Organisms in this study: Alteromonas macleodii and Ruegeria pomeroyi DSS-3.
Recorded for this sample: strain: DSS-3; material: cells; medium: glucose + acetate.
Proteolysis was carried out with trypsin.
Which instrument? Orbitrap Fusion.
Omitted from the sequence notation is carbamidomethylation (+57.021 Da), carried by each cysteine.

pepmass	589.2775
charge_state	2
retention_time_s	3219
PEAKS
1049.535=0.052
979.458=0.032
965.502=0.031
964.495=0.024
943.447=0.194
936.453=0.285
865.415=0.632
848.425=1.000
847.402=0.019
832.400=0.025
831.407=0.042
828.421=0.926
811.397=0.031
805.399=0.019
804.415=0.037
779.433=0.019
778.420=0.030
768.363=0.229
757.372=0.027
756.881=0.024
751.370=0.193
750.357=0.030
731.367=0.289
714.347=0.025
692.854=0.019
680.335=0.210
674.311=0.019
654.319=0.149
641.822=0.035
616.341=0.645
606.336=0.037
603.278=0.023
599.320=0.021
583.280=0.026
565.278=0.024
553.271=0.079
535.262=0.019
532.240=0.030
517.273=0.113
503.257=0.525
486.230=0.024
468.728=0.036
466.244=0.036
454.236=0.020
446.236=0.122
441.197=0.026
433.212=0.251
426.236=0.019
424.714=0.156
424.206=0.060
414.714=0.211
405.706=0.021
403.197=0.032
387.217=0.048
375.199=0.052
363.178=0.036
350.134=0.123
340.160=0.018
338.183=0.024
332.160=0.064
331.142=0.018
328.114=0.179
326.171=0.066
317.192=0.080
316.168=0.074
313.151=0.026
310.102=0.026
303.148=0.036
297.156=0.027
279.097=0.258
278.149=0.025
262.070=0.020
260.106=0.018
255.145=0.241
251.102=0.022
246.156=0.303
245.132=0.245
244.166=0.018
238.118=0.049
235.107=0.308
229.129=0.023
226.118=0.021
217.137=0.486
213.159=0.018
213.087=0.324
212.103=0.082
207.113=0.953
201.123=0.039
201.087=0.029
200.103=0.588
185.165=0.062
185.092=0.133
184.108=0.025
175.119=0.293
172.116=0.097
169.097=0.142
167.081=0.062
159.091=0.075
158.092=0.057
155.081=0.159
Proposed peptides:
- AYDPDLGAEAR (99%)
Theoretical neutral mass: 1176.5411 Da
Intensity explained: 41%
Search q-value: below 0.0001
From protein: Glutamate-ammonia ligase adenylyltransferase (glnE, Q5LQG7)
Protein's organism: Ruegeria pomeroyi
Measured neutral mass: 1176.540 Da
Order taken from the database: A1-Y2
What each peak is:
175.119: y1
246.156: y2
375.199: y3
446.236: y4
503.257: y5
616.341: y6
731.367: y7
828.421: y8
414.714: y8²⁺
943.447: y9
235.107: b2
350.134: b3
158.092: y1-NH3
229.129: y2-NH3
486.230: y5-NH3
599.320: y6-NH3
714.347: y7-NH3
811.397: y8-NH3
405.706: y8-H2O²⁺
207.113: a2
326.171: internal PDL
328.114: internal DPD
441.197: internal DPDL
Further peaks fit a co-eluting peptide: AGAMPAYAEAAR (2+), giving b3 200.103, y3 317.192, b4 331.142, y5 517.273, y6 680.335, y7 751.370, y8 848.425